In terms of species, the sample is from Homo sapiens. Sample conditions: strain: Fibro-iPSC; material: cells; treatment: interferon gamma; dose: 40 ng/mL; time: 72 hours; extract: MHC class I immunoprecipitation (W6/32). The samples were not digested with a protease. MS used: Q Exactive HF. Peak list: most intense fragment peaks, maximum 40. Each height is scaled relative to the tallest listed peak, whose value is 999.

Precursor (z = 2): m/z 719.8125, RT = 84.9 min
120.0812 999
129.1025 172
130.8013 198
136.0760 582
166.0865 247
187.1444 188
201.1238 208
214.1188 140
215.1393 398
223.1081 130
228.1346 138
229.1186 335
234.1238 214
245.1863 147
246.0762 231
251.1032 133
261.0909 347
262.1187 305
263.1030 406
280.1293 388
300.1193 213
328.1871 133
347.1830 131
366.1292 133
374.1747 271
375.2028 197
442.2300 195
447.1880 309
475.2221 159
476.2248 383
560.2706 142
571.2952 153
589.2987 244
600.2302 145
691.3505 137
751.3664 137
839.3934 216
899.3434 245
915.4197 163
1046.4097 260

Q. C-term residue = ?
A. That is phenylalanine (F).

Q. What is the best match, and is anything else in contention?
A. YSYDAPSDFINF (99%)

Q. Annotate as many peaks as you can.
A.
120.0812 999 imm(F)
129.1025 172 unassigned
130.8013 198 unassigned
136.0760 582 imm(Y)
166.0865 247 y(1)
187.1444 188 unassigned
201.1238 208 unassigned
214.1188 140 unassigned
215.1393 398 unassigned
223.1081 130 a(2)
228.1346 138 unassigned
229.1186 335 unassigned
234.1238 214 unassigned
245.1863 147 unassigned
246.0762 231 unassigned
251.1032 133 b(2)
261.0909 347 unassigned
262.1187 305 y(2)-H2O
263.1030 406 y(2)-NH3
280.1293 388 y(2)
300.1193 213 int(PSD)
328.1871 133 unassigned
347.1830 131 unassigned
366.1292 133 int(SYD)
374.1747 271 unassigned
375.2028 197 y(3)-H2O
442.2300 195 unassigned
447.1880 309 int(YDAP)
475.2221 159 unassigned
476.2248 383 unassigned
560.2706 142 int(PSDFI)
571.2952 153 unassigned
589.2987 244 unassigned
600.2302 145 b(5)
691.3505 137 unassigned
751.3664 137 unassigned
839.3934 216 y(7)
899.3434 245 b(8)
915.4197 163 unassigned
1046.4097 260 b(9)

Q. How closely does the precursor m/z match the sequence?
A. The m/z should be 719.8117 in theory, so the error is +1.1 ppm.